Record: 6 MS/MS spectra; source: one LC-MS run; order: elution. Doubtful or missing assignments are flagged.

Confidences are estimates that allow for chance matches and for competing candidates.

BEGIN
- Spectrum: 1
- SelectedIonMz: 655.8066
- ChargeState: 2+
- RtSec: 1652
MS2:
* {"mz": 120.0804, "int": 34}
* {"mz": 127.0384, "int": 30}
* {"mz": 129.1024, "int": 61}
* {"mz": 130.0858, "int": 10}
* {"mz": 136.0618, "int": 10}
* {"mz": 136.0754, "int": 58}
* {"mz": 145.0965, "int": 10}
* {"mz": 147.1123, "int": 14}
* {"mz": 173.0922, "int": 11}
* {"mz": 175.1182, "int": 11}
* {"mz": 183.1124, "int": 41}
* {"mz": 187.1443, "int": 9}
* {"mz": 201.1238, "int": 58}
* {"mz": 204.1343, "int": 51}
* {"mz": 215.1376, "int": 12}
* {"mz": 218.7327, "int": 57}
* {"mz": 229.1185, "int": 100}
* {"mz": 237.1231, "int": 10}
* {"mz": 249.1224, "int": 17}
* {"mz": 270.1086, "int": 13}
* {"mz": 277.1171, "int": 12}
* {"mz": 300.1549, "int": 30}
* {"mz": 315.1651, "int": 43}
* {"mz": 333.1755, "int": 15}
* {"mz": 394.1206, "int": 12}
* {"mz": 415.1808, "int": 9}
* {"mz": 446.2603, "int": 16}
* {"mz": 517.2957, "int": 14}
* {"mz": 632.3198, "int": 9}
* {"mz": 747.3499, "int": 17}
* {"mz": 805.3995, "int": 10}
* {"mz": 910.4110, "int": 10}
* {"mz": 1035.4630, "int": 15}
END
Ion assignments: y(1)+ 147.1123, y(2)+ 204.1343, y(3)+ 333.1755, y(4)+ 446.2603, y(5)+ 517.2957, y(6)+ 632.3198, y(7)+ 747.3499, y(8)+ 910.4110, b(2)+ 229.1185, b(3)+ 300.1549, y(1)-H2O+ 129.1024, y(1)-NH3+ 130.0858, y(3)-H2O+ 315.1651, a(2)+ 201.1238, internal-AT-CO 145.0965, internal-AT 173.0922, internal-YDD 394.1206, internal-DDAL 415.1808, imm Y 136.0754
Candidate sequences:
  LDATYDDALEGK [0.99]
Cleavages seen: 10 of 11; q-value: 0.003; Protein match: Methyltransferase psoC (psoC, Q4WB00); Neutral mass: 1309.599 Da

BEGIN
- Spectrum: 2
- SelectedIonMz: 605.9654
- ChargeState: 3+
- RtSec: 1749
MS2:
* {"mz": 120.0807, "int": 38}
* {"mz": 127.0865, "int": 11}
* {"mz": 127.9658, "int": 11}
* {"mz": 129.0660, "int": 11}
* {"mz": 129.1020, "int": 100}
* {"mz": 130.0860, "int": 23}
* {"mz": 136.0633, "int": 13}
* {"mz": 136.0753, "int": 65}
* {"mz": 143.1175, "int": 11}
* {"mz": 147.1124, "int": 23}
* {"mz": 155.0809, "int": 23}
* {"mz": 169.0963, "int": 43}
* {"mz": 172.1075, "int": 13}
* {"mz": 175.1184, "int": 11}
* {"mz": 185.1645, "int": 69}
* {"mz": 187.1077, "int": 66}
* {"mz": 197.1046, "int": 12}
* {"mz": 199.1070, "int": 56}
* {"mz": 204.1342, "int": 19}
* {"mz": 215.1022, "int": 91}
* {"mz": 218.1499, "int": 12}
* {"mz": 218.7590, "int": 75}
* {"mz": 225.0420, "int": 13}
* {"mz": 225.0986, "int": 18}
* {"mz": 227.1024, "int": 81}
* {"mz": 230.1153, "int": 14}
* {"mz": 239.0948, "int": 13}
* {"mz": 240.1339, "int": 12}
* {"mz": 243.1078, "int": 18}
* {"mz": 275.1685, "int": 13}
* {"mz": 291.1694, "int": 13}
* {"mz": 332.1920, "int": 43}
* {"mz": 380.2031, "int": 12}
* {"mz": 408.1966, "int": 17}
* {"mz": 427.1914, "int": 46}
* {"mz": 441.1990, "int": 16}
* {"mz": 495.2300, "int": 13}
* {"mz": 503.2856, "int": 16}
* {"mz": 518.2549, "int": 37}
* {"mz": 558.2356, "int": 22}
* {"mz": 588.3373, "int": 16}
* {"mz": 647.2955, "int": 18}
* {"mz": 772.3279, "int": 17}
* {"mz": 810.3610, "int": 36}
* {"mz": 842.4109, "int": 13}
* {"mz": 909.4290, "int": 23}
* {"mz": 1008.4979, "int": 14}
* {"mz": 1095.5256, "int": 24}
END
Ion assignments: y(1)+ 147.1124, y(2)+ 218.1499, y(3)+ 275.1685, y(4)+ 332.1920, y(6)+ 518.2549, y(7)+ 647.2955, y(8)+ 810.3610, y(9)+ 909.4290, y(10)+ 1008.4979, y(11)+ 1095.5256, b(2)+ 215.1022, y(1)-H2O+ 129.1020, y(1)-NH3+ 130.0860, a(2)+ 187.1077, imm Y 136.0753
Candidate sequences:
  VDVGGGVHSVVYEGEGGAK [0.99]
Cleavages seen: 11 of 18; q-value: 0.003; Protein match: 6-phosphogluconolactonase (AFUA_2G05240, Q4WHI9); Neutral mass: 1814.874 Da

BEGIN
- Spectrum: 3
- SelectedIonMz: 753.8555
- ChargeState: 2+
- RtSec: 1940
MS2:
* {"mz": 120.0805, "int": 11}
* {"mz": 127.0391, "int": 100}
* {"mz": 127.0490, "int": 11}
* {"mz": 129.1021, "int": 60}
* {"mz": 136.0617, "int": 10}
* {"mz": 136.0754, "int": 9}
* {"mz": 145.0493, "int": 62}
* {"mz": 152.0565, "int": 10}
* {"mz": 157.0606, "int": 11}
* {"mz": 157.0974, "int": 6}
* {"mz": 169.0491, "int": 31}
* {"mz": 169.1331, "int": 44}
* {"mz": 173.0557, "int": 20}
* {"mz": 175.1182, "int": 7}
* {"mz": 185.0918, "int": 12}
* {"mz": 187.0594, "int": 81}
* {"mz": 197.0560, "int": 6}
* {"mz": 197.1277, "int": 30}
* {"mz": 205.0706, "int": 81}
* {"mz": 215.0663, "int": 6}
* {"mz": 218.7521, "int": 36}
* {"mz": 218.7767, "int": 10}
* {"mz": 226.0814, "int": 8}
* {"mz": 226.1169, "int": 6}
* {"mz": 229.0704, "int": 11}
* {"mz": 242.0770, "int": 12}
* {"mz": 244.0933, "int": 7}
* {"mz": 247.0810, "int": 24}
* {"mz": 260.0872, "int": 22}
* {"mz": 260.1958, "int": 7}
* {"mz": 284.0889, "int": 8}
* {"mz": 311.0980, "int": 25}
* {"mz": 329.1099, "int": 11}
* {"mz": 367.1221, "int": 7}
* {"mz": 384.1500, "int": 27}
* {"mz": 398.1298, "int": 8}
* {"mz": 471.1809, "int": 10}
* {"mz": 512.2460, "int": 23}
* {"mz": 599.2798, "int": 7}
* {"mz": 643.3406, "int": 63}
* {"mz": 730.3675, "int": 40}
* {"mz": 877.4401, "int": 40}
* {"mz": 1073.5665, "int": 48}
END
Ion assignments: y(2)+ 260.1958, y(6)+ 643.3406, y(7)+ 730.3675, y(8)+ 877.4401, y(10)+ 1073.5665, b(2)+ 173.0557, b(3)+ 260.0872, b(3)-H2O+ 242.0770, b(4)-H2O+ 329.1099, internal-PNGD 384.1500, internal-PNGDK 512.2460, imm F 120.0805
Candidate sequences:
  GDSSSPVFSPNGDKL [0.99]
Cleavages seen: 7 of 14; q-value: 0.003; Protein match: Dipeptidyl-peptidase 5 (AFUA_2G09030, P0C959); Neutral mass: 1505.696 Da

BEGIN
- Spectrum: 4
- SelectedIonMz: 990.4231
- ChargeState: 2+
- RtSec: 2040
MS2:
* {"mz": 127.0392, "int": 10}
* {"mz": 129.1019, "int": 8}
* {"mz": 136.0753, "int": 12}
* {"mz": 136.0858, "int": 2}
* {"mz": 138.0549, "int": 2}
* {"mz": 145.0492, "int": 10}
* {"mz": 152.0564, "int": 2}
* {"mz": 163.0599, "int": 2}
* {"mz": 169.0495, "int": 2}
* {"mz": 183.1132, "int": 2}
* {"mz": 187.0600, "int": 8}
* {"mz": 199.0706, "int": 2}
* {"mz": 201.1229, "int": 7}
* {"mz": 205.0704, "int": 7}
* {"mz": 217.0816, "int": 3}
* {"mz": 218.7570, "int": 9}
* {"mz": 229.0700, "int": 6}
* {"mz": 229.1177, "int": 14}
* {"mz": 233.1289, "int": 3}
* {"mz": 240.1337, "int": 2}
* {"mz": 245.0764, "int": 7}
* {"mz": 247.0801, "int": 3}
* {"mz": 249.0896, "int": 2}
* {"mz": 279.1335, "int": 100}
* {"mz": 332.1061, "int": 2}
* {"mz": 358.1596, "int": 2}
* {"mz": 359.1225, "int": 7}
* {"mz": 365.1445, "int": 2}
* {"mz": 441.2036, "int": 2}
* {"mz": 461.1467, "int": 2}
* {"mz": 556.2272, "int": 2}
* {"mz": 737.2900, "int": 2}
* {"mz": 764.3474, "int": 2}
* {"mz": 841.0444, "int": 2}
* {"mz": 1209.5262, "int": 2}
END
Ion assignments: y(2)+ 279.1335, b(2)+ 229.1177, b(3)+ 358.1596, b(6)+ 737.2900, b(5)-H2O+ 556.2272, a(2)+ 201.1229, internal-ES-H2O 199.0706, internal-ES 217.0816, internal-DE 245.0764, internal-DES 332.1061, internal-YSN 365.1445, imm Y 136.0753
Candidate sequences:
  LDESEYDEKVEYSNPY [0.70]
Neutral mass: 1978.832 Da

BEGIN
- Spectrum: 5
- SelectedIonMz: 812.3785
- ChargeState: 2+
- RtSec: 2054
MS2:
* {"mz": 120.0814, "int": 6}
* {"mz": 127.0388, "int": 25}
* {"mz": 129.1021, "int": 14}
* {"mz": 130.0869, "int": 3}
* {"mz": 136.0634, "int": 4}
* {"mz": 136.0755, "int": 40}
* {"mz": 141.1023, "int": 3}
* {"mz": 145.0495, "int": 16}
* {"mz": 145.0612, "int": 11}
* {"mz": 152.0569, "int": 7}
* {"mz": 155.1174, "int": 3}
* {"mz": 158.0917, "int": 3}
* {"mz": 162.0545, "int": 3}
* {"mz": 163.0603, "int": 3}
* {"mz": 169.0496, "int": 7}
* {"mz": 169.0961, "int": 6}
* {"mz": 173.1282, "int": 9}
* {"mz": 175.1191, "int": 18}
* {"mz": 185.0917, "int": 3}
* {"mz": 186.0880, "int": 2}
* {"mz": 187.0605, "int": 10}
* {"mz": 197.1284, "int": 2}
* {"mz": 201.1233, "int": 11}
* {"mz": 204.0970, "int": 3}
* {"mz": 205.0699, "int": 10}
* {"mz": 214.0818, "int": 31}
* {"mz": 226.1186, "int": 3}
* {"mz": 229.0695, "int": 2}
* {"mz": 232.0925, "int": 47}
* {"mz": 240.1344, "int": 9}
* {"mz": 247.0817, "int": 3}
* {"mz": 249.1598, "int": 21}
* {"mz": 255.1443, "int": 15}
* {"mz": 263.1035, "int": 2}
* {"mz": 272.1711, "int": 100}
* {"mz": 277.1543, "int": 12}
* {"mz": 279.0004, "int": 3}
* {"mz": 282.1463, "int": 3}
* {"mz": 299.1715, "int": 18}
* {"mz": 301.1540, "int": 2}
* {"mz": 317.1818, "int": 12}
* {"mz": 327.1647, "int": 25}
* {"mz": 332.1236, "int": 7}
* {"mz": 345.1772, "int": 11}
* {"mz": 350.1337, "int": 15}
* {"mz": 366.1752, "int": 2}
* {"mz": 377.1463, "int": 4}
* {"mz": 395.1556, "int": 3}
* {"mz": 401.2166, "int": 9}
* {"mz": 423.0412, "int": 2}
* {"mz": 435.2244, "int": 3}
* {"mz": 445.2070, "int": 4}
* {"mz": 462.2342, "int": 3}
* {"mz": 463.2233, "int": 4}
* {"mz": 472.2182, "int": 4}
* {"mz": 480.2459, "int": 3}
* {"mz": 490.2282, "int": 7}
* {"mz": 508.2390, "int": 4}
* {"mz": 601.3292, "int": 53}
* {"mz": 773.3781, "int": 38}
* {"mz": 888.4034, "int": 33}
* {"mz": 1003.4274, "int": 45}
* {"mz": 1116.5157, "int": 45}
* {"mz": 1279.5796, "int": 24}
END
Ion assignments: y(1)+ 175.1191, y(2)+ 272.1711, y(3)+ 401.2166, y(5)+ 601.3292, y(7)+ 773.3781, y(8)+ 888.4034, y(9)+ 1003.4274, y(10)+ 1116.5157, y(11)+ 1279.5796, b(2)+ 145.0612, b(3)+ 232.0925, b(4)+ 345.1772, b(5)+ 508.2390, y(1)-NH3+ 158.0917, y(2)-NH3+ 255.1443, b(3)-H2O+ 214.0818, b(4)-H2O+ 327.1647, b(5)-H2O+ 490.2282, a(3)+ 204.0970, a(4)+ 317.1818, a(5)+ 480.2459, internal-SL-CO 173.1282, internal-SL 201.1233, internal-LY-CO 249.1598, internal-LY 277.1543, imm Y 136.0755
Candidate sequences:
  SGSLYLDDGDSIEPR [0.99]
Cleavages seen: 11 of 14; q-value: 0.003; Protein match: Probable alpha/beta-glucosidase agdC (agdC, Q4WRH9); Neutral mass: 1622.742 Da

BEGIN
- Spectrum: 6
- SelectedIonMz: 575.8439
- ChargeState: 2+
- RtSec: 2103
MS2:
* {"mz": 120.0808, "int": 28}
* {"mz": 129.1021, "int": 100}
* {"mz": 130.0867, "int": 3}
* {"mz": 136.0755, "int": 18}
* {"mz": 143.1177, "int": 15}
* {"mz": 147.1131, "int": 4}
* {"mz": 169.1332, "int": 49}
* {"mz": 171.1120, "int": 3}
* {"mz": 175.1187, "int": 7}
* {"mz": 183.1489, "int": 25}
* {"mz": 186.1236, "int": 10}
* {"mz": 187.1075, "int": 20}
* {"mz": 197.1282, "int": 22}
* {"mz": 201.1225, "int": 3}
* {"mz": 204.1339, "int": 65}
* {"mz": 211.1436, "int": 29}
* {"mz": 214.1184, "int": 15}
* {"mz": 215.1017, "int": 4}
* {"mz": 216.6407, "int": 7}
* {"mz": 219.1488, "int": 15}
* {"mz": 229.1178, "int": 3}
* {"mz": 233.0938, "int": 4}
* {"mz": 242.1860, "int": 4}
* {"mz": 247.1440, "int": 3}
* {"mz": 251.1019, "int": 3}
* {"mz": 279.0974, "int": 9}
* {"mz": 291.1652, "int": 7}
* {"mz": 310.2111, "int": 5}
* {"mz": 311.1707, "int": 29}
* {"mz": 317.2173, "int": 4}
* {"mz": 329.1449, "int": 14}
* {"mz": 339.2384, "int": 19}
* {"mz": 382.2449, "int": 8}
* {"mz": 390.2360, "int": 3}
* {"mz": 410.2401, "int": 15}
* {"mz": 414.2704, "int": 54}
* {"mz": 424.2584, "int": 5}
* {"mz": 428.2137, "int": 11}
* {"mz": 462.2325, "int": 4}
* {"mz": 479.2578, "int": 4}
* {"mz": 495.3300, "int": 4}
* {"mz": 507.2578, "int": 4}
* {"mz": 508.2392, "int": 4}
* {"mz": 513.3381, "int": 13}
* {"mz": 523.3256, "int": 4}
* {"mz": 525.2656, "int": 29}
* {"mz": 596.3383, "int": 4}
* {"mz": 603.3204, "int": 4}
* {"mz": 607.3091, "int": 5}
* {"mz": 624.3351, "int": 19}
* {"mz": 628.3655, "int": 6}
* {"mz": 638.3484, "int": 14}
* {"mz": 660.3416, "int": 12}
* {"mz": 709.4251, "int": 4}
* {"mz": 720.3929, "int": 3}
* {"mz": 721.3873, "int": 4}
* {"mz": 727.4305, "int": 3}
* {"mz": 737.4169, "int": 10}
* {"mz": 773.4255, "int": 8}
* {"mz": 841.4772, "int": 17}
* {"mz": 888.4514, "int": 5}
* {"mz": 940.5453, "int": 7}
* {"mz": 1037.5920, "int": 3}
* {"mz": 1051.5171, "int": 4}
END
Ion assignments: y(2)+ 204.1339, y(3)+ 317.2173, y(4)+ 414.2704, y(5)+ 513.3381, y(6)+ 628.3655, y(7)+ 727.4305, y(8)+ 841.4772, y(9)+ 940.5453, y(10)+ 1037.5920, b(2)+ 211.1436, b(3)+ 310.2111, b(4)+ 424.2584, b(5)+ 523.3256, b(6)+ 638.3484, b(7)+ 737.4169, y(2)-H2O+ 186.1236, y(2)-NH3+ 187.1075, y(7)-H2O+ 709.4251, b(7)-NH3+ 720.3929, a(2)+ 183.1489, a(5)+ 495.3300, internal-PVN 311.1707, internal-NVD 329.1449, internal-PIK 339.2384, internal-PVNV 410.2401, internal-VNVD 428.2137, internal-PVNVD 525.2656, internal-PVNVDV 624.3351
Candidate sequences:
  IPVNVDVPIKG [0.99]
Cleavages seen: 9 of 10; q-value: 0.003; Protein match: Uncharacterized protein (AFUA_4G09310, Q4WPH8); Neutral mass: 1149.673 Da

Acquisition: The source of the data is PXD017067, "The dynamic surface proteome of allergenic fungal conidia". The sample: organism: Aspergillus fumigatus; strain: CEA17; genotype: wild type. Protease used: trypsin. Measured on Q Exactive (HCD).